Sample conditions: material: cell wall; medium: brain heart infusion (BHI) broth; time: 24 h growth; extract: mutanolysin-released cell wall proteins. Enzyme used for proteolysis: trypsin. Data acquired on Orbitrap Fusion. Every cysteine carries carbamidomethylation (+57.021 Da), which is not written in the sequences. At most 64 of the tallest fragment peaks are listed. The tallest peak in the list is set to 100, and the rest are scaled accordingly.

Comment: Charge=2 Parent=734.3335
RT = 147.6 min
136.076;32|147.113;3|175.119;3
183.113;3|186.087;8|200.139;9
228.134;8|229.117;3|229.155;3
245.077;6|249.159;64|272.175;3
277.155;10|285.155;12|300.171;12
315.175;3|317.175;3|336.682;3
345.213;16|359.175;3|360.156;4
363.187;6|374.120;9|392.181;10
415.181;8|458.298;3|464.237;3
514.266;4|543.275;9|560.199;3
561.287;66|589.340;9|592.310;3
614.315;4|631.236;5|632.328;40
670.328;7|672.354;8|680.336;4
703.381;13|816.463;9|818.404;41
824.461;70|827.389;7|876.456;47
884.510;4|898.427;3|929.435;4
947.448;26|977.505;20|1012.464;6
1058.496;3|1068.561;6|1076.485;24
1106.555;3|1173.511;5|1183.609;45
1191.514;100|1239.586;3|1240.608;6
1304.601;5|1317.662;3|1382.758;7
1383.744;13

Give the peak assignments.
147.113 -> y1 +K; 363.187 -> y3 +TD; 464.237 -> y4 +T; 561.287 -> y5 +P; 632.328 -> y6 +A; 818.404 -> y7 +W; 947.448 -> y8 +E; 1076.485 -> y9 +E; 1191.514 -> y10 +D; 1304.601 -> y11 +I; 277.155 -> b2 +YI; 392.181 -> b3 +D; 543.275 -> y5-18; 614.315 -> y6-18; 929.435 -> y8-18; 1173.511 -> y10-18; 249.159 -> a2; 229.117 -> ID internal; 245.077 -> DE internal; 374.120 -> DEE internal; 415.181 -> PTTD internal; 560.199 -> DEEW internal; 136.076 -> Y immonium

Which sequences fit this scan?
YIDEEWAPTTDK
Probability: 99%
Other possibilities: -

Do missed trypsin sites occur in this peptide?
Missed sites: 0.

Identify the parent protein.
Ribonucleoside-diphosphate reductase (nrdE, A0A857A7L4), residues 541 to 552; it is shared, with other genes numbering 3.

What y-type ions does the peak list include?
y1, y3, y4, y5, y6, y7, y8, y9, y10 and y11.

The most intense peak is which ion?
Ion y10 is the peak at m/z 1191.514: the last 10 residues (DEEWAPTTDK), charge 1+.